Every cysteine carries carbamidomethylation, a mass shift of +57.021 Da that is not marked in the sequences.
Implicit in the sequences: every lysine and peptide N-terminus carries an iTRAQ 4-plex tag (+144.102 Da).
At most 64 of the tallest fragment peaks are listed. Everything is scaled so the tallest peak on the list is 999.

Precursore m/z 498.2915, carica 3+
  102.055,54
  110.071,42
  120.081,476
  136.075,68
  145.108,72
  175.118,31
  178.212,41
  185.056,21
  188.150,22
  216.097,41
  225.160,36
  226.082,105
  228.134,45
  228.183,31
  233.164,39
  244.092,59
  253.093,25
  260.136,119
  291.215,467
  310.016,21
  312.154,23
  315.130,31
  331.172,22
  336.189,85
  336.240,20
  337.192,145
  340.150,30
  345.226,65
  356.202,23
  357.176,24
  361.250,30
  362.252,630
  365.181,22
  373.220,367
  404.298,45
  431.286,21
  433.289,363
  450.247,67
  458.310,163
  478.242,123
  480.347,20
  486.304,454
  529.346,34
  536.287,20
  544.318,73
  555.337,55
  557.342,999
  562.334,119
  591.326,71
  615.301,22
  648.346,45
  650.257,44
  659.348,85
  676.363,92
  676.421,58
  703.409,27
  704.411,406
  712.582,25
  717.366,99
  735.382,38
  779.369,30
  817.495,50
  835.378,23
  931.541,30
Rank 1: DLIAFLNEAAK, probability 0.99
Modifications: only the fixed ones
Calculated mass: 1491.8541 Da
Backbone bonds with an ion: 10 of 10
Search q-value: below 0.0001
Measured neutral mass: 1491.853 Da
Residues the ladder does not order: none
Marked peaks:
- b4+, 557.342
- y2+, 362.252
- F immonium, 120.081
- y1+, 291.215
- b3+, 486.304
- b5+, 704.411
- b2+, 373.220
- y3+, 433.289
- a3+, 458.310
- y4+, 562.334
- b1+, 260.136
- internal NE-H2O, 226.082
- y5-NH3+, 659.348
- y4-H2O+, 544.318
- whole tag, 145.108
- a2+, 345.226
- internal NE, 244.092
- E immonium, 102.055
- b6+, 817.495
- internal LN, 228.134
- internal NE-CO, 216.097
- a4+, 529.346
- internal NEA, 315.130
- b7+, 931.541
- internal LNE, 357.176

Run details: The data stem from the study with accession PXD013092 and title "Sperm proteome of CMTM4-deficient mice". In terms of species, the sample is from Mus musculus. The sample: material: sperm; itraq mix: Cmtm4 knockout and wild type. The proteins had been digested by trypsin. Spectra were acquired on Q Exactive.